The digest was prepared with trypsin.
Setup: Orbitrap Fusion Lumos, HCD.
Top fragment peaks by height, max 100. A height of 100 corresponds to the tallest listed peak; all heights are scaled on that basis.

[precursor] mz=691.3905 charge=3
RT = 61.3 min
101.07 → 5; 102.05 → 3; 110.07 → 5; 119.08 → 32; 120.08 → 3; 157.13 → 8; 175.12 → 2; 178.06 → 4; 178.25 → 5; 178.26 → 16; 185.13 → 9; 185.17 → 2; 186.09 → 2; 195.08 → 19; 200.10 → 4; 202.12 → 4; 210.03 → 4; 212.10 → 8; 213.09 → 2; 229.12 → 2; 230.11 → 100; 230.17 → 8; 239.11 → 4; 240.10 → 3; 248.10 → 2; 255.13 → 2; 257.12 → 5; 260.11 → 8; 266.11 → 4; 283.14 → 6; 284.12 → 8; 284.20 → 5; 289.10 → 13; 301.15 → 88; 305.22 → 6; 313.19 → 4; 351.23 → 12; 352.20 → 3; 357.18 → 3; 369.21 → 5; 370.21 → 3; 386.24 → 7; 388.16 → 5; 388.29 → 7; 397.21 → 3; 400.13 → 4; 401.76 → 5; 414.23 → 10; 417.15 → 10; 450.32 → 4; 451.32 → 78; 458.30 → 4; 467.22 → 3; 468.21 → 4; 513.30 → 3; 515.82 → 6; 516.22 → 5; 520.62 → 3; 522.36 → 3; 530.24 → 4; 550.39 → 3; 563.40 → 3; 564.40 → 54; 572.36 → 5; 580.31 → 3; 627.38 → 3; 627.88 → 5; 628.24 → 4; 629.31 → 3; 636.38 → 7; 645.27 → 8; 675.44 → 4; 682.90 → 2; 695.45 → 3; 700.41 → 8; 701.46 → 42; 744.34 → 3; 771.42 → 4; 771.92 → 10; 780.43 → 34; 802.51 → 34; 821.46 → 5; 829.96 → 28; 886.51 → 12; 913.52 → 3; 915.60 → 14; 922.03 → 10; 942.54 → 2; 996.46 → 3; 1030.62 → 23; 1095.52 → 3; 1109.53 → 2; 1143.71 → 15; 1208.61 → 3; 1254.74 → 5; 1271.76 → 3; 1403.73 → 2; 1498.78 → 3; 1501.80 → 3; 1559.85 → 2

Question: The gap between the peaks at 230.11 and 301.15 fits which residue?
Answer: The difference is 71.04, which corresponds to alanine (A), residue mass 71.04.

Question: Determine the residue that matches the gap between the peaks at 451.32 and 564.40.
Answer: The spacing comes out at 113.08. That corresponds to leucine or isoleucine (L/I), residue mass 113.08.

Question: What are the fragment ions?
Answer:
y1 +K[TMTpro] 451.32
y2 +L 564.40
y3 +H 701.46
y3++ 351.23
y4 +T 802.51
y4++ 401.76
y5 +L 915.60
y5++ 458.30
y6 +D 1030.62
y6++ 515.82
y7 +L 1143.71
y7++ 572.36
y8 +Q 1271.76
y8++ 636.38
y10 +C[Carbamidomethyl]Q 1559.85
y10++ 780.43
y11++ +V 829.96
y12++ +I 886.51
y13++ +A 922.03
b2 +TQ 230.11
b3 +A 301.15
b4 +I 414.23
b5 +V 513.30
y8-NH3 1254.74
y8-H2O++ 627.38
y8-NH3++ 627.88
y10-H2O++ 771.42
y10-NH3++ 771.92
y11-NH3++ 821.46
y13-NH3++ 913.52
b2-H2O 212.10
b2-NH3 213.09
b3-H2O 283.14
b3-NH3 284.12
b4-NH3 397.21
a2 202.12
a4 386.24
int(AI-CO) 157.13
int(AI) 185.13
int(QA) 200.10
int(LD) 229.12
int(TH) 239.11
int(QQ) 257.12
int(VC[Carbamidomethyl]) 260.11
int(AIV) 284.20
int(C[Carbamidomethyl]Q) 289.10
int(QAI) 313.19
int(LTH) 352.20
int(QLD) 357.18
int(QQL) 370.21
int(VC[Carbamidomethyl]Q) 388.16
int(C[Carbamidomethyl]QQ) 417.15
int(DLTH) 467.22
int(VC[Carbamidomethyl]QQ) 516.22
int(C[Carbamidomethyl]QQL) 530.24
imm(Q) 101.07
imm(H) 110.07
intact tag 305.22

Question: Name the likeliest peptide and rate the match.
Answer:
#1 TQAIVC[Carbamidomethyl]QQLDLTHLK[TMTpro] 99%

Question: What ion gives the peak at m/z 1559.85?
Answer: m/z 1559.85 corresponds to y10, i.e. the last 10 residues (CQQLDLTHLK), charge 1+.

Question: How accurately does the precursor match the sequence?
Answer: The theoretical value, m/z 691.3880, yields a relative error of +3.7 ppm.

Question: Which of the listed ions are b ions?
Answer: b2, b3, b4 and b5.